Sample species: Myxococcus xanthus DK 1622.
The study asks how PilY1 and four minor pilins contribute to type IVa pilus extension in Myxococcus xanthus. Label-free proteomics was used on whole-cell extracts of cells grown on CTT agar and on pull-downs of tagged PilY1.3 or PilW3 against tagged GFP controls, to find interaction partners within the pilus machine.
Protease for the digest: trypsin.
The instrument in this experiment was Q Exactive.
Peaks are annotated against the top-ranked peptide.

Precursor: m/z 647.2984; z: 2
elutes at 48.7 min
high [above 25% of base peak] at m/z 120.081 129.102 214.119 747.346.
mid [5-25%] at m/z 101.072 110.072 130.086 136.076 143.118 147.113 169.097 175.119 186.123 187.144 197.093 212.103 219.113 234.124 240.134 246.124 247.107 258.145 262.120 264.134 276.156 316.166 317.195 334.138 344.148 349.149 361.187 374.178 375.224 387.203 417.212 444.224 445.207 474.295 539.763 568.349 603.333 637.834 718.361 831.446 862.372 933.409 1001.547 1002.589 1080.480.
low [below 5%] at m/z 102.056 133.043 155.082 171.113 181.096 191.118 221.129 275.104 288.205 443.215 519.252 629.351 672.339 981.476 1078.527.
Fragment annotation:
y1 175.119
y3 317.195
y5 519.252
y7 747.346
y7(2+) 374.178
y9 933.409
y10 1080.480
b2 214.119
b3 361.187
b8 862.372
b2-17 197.093
a2 186.123
int FA-28 191.118
int FA 219.113
int NF-28 234.124
int NF 262.120
int FAD 334.138
Imm-F 120.081
Peptide: VNFADPMSDAAR [confident]
Formula: C54H84N16O19S
Mass error: +0.2 ppm
Intensity explained: 48%
Bond coverage: 7 of 11
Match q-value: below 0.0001
Organism: Myxococcus xanthus
Observed mass: 1292.582 Da